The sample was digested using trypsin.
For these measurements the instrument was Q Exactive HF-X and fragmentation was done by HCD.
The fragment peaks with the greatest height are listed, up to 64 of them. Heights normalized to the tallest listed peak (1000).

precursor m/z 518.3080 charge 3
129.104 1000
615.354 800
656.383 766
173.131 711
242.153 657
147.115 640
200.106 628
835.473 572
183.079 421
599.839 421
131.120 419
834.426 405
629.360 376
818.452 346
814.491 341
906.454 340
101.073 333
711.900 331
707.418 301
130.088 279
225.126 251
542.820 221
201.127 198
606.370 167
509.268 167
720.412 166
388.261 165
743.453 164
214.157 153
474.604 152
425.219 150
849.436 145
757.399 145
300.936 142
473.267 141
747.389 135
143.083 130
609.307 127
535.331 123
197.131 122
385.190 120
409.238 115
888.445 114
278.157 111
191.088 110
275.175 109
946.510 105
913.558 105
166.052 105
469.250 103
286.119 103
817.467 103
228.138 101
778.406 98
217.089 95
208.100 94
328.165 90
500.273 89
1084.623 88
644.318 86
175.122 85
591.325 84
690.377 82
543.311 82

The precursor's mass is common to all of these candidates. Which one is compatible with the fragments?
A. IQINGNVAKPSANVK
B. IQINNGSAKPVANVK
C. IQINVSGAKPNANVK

IQINGNVAKPSANVK, labeled A.

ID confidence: firm, 99%
Annotated peaks: imm. Q at 101.073 | y1-H2O at 129.104 | y1-NH3 at 130.088 | y1 at 147.115 | a2 at 214.157 | b2-NH3 at 225.126 | b2 at 242.153 | int(NGN) at 286.119 | int(NGNV) at 385.190 | int(PSANV) at 469.250 | y11++ at 542.820 | y12-NH3++ at 591.325 | y12++ at 599.839 | y6 at 615.354 | y13++ at 656.383 | y14-NH3++ at 711.900 | y14++ at 720.412 | y7 at 743.453 | y8 at 814.491 | y9 at 913.558 | y11 at 1084.623